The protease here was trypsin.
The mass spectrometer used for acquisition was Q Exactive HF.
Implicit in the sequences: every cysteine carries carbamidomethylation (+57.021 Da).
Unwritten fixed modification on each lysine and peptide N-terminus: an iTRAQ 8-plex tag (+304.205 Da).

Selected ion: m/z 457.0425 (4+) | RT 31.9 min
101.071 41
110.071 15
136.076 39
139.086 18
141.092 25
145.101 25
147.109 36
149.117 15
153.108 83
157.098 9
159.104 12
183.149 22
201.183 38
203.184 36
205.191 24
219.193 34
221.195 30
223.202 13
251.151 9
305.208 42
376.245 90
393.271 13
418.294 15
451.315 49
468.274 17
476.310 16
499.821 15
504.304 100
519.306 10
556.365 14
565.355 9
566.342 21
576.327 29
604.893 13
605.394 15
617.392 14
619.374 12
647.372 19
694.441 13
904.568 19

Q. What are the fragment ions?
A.
| m/z | ion |
|---|---|
| 451.315 | y1 +K |
| 566.342 | y2 +D |
| 499.821 | y3(2+) +K |
| 556.365 | y4(2+) +L |
| 604.893 | y5(2+) +P |
| 376.245 | b1 +A |
| 504.304 | b2 +Q |
| 617.392 | b3 +L |
| 476.310 | a2 |
| 101.071 | Q immonium |
| 305.208 | cleaved tag |
| 605.394 | y5(2+) 13C |

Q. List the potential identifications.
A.
  AQLPLKDK: very likely, 90%

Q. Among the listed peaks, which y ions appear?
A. y1, y2, y3, y4 and y5.

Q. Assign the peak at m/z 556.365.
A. The ion at m/z 556.365 is y4(2+), corresponding to the last 4 residues (LKDK), charge 2+.